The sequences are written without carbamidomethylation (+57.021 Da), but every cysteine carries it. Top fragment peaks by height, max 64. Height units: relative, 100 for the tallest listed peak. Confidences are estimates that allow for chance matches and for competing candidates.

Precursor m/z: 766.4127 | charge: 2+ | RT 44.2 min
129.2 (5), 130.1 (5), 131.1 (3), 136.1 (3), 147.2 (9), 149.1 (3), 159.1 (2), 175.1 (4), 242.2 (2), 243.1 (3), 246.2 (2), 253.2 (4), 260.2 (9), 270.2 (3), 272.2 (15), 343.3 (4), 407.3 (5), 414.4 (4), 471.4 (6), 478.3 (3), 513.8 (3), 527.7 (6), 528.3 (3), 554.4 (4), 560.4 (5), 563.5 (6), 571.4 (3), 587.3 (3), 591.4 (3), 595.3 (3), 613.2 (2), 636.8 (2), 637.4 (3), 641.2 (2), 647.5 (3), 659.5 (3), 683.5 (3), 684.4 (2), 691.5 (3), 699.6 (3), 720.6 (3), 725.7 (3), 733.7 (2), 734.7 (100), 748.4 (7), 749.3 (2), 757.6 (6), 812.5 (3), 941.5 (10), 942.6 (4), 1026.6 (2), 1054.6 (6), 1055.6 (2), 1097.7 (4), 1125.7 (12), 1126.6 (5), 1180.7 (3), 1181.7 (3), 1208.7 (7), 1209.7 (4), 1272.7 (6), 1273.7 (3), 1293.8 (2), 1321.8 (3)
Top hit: LRQGVEEELAM[Oxidation]LK, probability 99%
PTMs: oxidation on M11
Chemical formula: C65H114N18O22S
Calculated mass: 1530.8076 Da
Intensity explained: 32%
Bonds covered: 9 of 12
Protein: 73 kDa paraflagellar rod protein (PFRC, Q26789)
Observed mass: 1530.811 Da
Stretches of unproven order: L1-R2, Q3-V5
What each peak is:
  129.2 y1-H2O
  147.2 y1
  243.1 y2-NH3
  253.2 b2-NH3
  260.2 y2
  270.2 b2
  407.3 y3
  478.3 y4
  554.4 b5
  591.4 y5
  683.5 b6
  720.6 y6
  757.6 prec-H2O^2
  812.5 b7
  941.5 b8
  942.6 b8+i
  1026.6 a9
  1054.6 b9
  1055.6 b9+i
  1097.7 a10
  1125.7 b10
  1126.6 b10+i
  1272.7 b11
  1273.7 b11+i

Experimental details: Derived from Trypanosoma brucei. Sample details: strain: procyclic form 29-13; material: mitochondrial extract; extract: streptavidin pulldown of biotinylated proteins; genotype: RESC6-TurboID, RESC14 RNAi. Digestion was done with trypsin. Recorded with HCD fragmentation (instrument: Orbitrap Fusion Lumos). Fragment masses are of low resolution, good to about 0.5 m/z.